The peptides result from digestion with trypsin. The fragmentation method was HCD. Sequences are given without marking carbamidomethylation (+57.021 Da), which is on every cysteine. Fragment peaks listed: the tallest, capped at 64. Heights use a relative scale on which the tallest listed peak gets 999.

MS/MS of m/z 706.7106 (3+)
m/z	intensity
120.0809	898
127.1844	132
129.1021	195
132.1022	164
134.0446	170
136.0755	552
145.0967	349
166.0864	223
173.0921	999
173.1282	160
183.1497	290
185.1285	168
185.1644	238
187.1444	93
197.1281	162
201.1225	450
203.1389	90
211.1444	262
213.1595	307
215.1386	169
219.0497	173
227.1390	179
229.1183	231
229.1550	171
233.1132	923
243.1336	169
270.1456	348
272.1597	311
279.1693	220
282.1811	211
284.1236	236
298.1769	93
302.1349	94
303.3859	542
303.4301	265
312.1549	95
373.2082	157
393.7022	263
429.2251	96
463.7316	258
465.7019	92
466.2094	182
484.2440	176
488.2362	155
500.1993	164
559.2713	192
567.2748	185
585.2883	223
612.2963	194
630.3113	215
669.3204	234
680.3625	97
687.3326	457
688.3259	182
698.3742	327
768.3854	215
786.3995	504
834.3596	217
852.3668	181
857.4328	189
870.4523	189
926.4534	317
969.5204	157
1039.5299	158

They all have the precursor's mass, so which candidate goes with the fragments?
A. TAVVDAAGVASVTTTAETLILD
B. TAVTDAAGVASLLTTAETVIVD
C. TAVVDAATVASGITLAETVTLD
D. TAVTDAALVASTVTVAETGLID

Option B, TAVTDAAGVASLLTTAETVIVD. Matching the b and y ions to the spectrum gives 3 for A, 11 for B, 3 for C and 7 for D.

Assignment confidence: 99%
Peak assignments: y1 = 134.0446, a2 = 145.0967, b2 = 173.0921, y2 = 233.1132, b3 = 272.1597, int. TAE-H2O = 284.1236, int. TAE = 302.1349, b4 = 373.2082, b5 = 488.2362, b6 = 559.2713, b7-H2O = 612.2963, b7 = 630.3113, b8-H2O = 669.3204, b8 = 687.3326, b9-H2O = 768.3854, b9 = 786.3995, b10 = 857.4328, b11-H2O = 926.4534